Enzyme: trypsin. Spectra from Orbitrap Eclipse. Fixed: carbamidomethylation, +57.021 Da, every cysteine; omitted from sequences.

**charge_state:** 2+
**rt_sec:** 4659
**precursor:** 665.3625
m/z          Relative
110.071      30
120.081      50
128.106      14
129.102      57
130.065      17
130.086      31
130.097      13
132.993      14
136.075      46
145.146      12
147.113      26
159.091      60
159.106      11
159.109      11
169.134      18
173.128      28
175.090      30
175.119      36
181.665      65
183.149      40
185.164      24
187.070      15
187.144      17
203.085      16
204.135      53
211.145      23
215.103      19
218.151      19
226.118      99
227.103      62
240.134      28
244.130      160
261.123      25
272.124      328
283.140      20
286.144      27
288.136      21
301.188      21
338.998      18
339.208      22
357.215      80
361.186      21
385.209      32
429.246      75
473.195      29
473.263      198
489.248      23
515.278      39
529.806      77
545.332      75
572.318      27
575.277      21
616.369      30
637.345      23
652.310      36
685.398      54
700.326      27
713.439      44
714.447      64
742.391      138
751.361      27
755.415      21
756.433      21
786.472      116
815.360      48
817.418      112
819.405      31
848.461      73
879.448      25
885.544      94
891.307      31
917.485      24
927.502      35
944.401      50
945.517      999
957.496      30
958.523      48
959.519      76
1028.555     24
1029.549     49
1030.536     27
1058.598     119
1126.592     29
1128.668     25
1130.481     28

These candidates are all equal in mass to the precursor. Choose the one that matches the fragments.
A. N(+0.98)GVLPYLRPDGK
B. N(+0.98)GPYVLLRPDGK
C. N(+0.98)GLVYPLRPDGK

(A)
b and y ion matches: 12 for A, 5 for B and 9 for C.

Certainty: 0.95
Identified fragments:
129.102,y1-H2O
130.086,y1-NH3
136.075,immonium Y
147.113,y1
183.149,internal-LP-CO
204.135,y2
211.145,internal-LP
244.130,a3
261.123,internal-PY
272.124,b3
357.215,a4
385.209,b4
473.263,y8²⁺
529.806,y9²⁺
572.318,y5
685.398,y6
742.391,internal-PYLRPD
848.461,y7
927.502,y8-H2O
945.517,y8
1058.598,y9
1126.592,b10